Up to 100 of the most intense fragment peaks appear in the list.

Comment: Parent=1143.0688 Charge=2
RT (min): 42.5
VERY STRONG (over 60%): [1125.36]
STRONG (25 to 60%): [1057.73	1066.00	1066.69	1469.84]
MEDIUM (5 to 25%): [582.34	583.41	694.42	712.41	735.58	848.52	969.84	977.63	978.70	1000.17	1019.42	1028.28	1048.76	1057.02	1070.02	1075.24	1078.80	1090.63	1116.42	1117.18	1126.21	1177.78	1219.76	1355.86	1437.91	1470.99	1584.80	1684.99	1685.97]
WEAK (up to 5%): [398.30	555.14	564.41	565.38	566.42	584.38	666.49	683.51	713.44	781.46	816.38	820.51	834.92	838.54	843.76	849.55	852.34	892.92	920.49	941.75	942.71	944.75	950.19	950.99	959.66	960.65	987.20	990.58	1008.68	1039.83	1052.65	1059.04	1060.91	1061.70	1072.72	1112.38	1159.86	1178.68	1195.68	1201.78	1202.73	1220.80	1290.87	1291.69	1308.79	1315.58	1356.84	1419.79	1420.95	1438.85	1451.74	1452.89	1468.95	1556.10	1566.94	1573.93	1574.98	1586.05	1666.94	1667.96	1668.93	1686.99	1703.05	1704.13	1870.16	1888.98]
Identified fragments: 398.30 -> y3, 565.38 -> y5-H2O, 582.34 -> b6-H2O, 583.41 -> y5 or b6-NH3, 683.51 -> b7-H2O, 694.42 -> y6-H2O, 712.41 -> y6, 713.44 -> y6 13C, 735.58 -> y12^2, 816.38 -> b8, 848.52 -> y7, 849.55 -> y7 13C, 950.19 -> y16^2, 959.66 -> y8-H2O, 977.63 -> y8, 978.70 -> y17^2, 1028.28 -> y18^2, 1066.00 -> b19^2, 1066.69 -> b10, 1072.72 -> y9-H2O, 1078.80 -> y19^2, 1090.63 -> y9, 1195.68 -> b11, 1201.78 -> y10-H2O, 1219.76 -> y10, 1220.80 -> y10 13C, 1308.79 -> b12, 1355.86 -> y11, 1356.84 -> y11 13C, 1419.79 -> b13-H2O, 1420.95 -> b13-H2O 13C, 1437.91 -> b13, 1438.85 -> b13 13C, 1452.89 -> y12-NH3, 1469.84 -> y12, 1470.99 -> y12 13C, 1566.94 -> y13-H2O, 1573.93 -> b14, 1574.98 -> b14 13C, 1584.80 -> y13, 1684.99 -> b15-H2O, 1685.97 -> y14, 1686.99 -> y14 13C, 1703.05 -> b15, 1704.13 -> b15 13C
Sequence: ETVGNVTDNK(+8)ELEK(+8)EGQQDK(+8) [99%]
Theoretical neutral mass: 2284.1245 Da | Precursor mass error: -0.6 ppm | Bonds covered: 16 of 19 | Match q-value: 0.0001 | Protein: UPF0337 protein SAV1625 (SAV1625, Q99TM4) | Observed mass: 2284.123 Da

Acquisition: The sample is from Staphylococcus aureus subsp. aureus str. Newman. Enzyme: trypsin. Dissociation method: CID. MS2 resolution: low (0.5 m/z tolerance).